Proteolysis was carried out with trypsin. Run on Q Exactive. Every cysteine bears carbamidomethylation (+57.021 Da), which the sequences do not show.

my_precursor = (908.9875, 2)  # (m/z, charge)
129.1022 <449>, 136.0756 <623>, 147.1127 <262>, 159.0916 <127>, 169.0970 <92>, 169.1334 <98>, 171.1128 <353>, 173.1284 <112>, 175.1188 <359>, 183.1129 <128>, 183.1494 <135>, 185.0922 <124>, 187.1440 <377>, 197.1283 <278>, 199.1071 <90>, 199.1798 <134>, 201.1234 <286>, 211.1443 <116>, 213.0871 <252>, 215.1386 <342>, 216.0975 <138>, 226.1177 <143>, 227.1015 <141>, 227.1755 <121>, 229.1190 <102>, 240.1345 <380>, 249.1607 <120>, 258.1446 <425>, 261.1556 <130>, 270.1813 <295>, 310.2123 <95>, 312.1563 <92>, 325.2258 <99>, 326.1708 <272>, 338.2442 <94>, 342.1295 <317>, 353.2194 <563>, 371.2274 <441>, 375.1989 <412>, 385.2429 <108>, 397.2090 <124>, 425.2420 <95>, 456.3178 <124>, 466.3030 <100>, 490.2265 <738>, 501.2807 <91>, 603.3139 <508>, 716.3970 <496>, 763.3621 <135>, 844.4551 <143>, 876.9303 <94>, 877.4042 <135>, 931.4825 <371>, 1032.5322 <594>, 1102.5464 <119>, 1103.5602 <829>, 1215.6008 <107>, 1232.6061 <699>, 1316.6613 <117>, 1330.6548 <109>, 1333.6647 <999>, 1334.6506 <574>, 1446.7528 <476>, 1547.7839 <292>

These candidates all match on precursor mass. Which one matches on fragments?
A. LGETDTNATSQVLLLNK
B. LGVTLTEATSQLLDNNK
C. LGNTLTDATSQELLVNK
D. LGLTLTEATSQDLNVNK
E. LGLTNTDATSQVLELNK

Candidate B. Matching b and y ions: 4 for A, 17 for B, 5 for C, 4 for D and 5 for E.

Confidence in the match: very strong, 99%
Interpreted peaks:
* 147.1127 = y1 +K
* 261.1556 = y2 +N
* 375.1989 = y3 +N
* 490.2265 = y4 +D
* 603.3139 = y5 +L
* 716.3970 = y6 +L
* 844.4551 = y7 +Q
* 931.4825 = y8 +S
* 1032.5322 = y9 +T
* 1103.5602 = y10 +A
* 1232.6061 = y11 +E
* 1333.6647 = y12 +T
* 1446.7528 = y13 +L
* 1547.7839 = y14 +T
* 171.1128 = b2 +LG
* 270.1813 = b3 +V
* 371.2274 = b4 +T
* 129.1022 = y1-18
* 1215.6008 = y11-17
* 353.2194 = b4-18
* 466.3030 = b5-18
* 173.1284 = VT-28 internal
* 183.1129 = VT-18 internal
* 187.1440 = TL-28 internal
* 197.1283 = TL-18 internal
* 199.1798 = LL-28 internal
* 201.1234 = VT internal
* 215.1386 = TL internal
* 216.0975 = SQ internal
* 227.1755 = LL internal
* 229.1190 = LD internal
* 240.1345 = GVT-18 internal
* 258.1446 = GVT internal